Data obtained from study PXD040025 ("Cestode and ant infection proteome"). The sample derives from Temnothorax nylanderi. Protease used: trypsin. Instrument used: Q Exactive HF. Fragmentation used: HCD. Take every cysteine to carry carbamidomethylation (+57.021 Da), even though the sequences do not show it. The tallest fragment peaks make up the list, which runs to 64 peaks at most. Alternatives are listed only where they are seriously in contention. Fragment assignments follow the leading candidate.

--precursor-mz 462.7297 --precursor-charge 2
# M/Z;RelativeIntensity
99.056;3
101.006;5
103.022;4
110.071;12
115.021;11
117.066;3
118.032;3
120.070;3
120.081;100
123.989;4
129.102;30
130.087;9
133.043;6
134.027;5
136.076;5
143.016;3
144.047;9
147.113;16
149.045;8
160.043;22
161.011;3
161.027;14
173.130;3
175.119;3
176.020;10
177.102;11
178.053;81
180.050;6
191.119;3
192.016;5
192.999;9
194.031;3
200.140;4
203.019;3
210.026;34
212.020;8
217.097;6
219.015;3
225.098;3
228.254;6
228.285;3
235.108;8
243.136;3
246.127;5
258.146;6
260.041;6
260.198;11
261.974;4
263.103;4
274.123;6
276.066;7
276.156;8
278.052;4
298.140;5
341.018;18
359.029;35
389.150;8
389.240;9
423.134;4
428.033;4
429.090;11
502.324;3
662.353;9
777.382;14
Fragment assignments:
ion	m/z
y1 +K	147.113
y2 +E	276.156
y3 +L	389.240
y4 +I	502.324
y5 +C	662.353
y6 +D	777.382
b2 +FD	263.103
b3 +C	423.134
y1-H2O	129.102
y1-NH3	130.087
y2-H2O	258.146
a2	235.108
int. DCI	389.150
immonium F	120.081
immonium C(cam)	133.043
Leading candidate: FDCILEK (almost certain, 99%)
PTMs: only the fixed ones; Chemical formula: C41H65N9O13S; Theoretical neutral mass: 923.4423 Da; Share of listed intensity explained: 35%; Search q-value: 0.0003; Precursor neutral mass: 923.445 Da